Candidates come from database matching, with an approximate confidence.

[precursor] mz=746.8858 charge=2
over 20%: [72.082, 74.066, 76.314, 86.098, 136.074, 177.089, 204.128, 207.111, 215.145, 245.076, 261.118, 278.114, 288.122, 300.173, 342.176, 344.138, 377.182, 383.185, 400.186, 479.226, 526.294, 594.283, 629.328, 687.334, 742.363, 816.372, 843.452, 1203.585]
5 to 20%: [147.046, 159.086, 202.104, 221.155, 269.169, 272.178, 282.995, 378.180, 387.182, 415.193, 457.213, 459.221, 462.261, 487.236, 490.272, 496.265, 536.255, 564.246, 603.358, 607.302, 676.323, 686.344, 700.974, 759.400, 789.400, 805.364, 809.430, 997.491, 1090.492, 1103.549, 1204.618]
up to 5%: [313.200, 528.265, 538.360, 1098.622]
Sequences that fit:
1. YNVLWIADEVLTG 99%
Modified residues: none
Molecular formula: C70H105N15O21
Calculated mass: 1491.7609 Da
Marked peaks:
72.082	immonium V
86.098	immonium L/I
136.074	immonium Y
177.089	y2
278.114	b2
377.182	b3
378.180	b3 isotope
490.272	b4
676.323	b5
686.344	y7-H2O
789.400	b6
843.452	b7-NH3
1098.622	y10-H2O
1203.585	b10

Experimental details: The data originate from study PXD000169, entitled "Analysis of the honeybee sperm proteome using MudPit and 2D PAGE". The specimen is from Apis mellifera. The study catalogues the proteins of honeybee sperm. Sperm was separated from seminal fluid of pooled ejaculates from sexually mature males and analysed by 2D PAGE with LC-MS of spots and by gel-free MudPIT. Conditions of this sample: material: sperm; time: adult male, 2-3 weeks after emergence; method: MudPIT, strong cation exchange then C18, Agilent QTOF. Protease: trypsin.